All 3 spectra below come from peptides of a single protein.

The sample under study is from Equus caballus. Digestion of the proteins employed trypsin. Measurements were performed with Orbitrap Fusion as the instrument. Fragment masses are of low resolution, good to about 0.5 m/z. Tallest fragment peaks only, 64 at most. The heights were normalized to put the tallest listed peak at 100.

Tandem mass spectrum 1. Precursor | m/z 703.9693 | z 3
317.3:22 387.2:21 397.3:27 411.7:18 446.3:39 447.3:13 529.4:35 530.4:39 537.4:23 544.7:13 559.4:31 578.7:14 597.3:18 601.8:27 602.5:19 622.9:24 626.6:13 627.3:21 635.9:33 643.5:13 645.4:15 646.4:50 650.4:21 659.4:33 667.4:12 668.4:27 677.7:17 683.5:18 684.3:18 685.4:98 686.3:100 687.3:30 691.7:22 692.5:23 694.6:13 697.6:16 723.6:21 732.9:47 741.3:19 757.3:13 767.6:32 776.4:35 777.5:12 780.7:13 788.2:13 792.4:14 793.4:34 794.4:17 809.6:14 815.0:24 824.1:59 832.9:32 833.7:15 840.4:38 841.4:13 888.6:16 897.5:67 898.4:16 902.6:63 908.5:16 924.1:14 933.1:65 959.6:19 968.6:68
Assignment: HGDTWGSVC(+57.02)DSDFSLEAAR
Assignment confidence: almost certain, 99%
Interpreted peaks:
317.3  y3
397.3  y7²⁺
446.3  y4
447.3  y4 isotope
559.4  y5
597.3  b5
601.8  b11²⁺
635.9  y11²⁺
646.4  y6
650.4  b12-H2O²⁺
659.4  b12²⁺
685.4  y12²⁺
732.9  b13²⁺
741.3  b7
757.3  y14²⁺
776.4  b14²⁺
793.4  y7
794.4  y7 isotope
832.9  b15²⁺
840.4  b8
841.4  b8 isotope
897.5  b16²⁺
908.5  y8
933.1  b17²⁺
959.6  b18-H2O²⁺
968.6  b18²⁺

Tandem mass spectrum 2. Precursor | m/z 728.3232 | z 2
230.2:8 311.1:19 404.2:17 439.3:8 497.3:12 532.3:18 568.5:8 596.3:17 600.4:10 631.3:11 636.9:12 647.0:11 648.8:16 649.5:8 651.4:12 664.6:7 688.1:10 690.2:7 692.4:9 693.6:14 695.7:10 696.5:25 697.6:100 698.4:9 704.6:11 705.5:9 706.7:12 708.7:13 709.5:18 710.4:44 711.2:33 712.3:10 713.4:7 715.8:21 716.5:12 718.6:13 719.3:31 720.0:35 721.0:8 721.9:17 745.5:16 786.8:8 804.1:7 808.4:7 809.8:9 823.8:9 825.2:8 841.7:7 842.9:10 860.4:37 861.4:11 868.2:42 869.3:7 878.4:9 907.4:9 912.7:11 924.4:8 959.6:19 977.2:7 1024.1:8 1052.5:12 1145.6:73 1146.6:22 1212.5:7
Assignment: YM(+15.99)WVDNVQC(+57.02)PK
Assignment confidence: almost certain, 99%
Interpreted peaks:
311.1  b2
404.2  y3
497.3  b3
532.3  y4
596.3  b4
631.3  y5
647.0  y10²⁺
719.3  precursor-H2O²⁺
745.5  y6
808.4  b6-NH3
860.4  y7
861.4  y7 isotope
907.4  b7-NH3
924.4  b7
959.6  y8
1052.5  b8
1145.6  y9
1146.6  y9 isotope
1212.5  b9

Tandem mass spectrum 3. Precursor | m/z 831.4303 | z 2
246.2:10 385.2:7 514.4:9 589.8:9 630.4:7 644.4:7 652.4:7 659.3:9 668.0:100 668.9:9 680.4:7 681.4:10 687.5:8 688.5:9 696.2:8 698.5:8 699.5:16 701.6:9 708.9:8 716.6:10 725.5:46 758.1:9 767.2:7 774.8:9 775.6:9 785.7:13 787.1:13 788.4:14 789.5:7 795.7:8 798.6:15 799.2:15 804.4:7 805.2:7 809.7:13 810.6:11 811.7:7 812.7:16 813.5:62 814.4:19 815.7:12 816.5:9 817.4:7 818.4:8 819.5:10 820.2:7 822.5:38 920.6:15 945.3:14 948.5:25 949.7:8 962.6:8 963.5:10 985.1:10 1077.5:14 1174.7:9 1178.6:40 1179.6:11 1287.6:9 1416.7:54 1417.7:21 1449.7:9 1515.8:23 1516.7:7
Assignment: LVDGVTEC(+57.02)SGRLEVK
Assignment confidence: almost certain, 99%
Interpreted peaks:
246.2  y2
385.2  b4
589.8  y10²⁺
630.4  y11-H2O²⁺
644.4  y5
668.0  y12²⁺
701.6  y6
708.9  b13²⁺
725.5  y13²⁺
774.8  y14²⁺
788.4  y7
789.5  y7 isotope
822.5  precursor-H2O²⁺
948.5  y8
949.7  y8 isotope
1077.5  y9
1174.7  b11
1178.6  y10
1179.6  y10 isotope
1287.6  b12
1416.7  b13
1417.7  b13 isotope
1449.7  y13
1515.8  b14
1516.7  b14 isotope

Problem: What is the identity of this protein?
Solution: Scavenger receptor cysteine-rich type 1 protein M130 (CD163, A0A9L0SDX4).

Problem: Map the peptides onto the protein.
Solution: LVDGVTECSGRLEVK (290-304), HGDTWGSVCDSDFSLEAAR (517-535), YMWVDNVQCPK (909-919).

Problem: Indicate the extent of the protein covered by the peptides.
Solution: Of 1136 residues, they cover 45 (4%).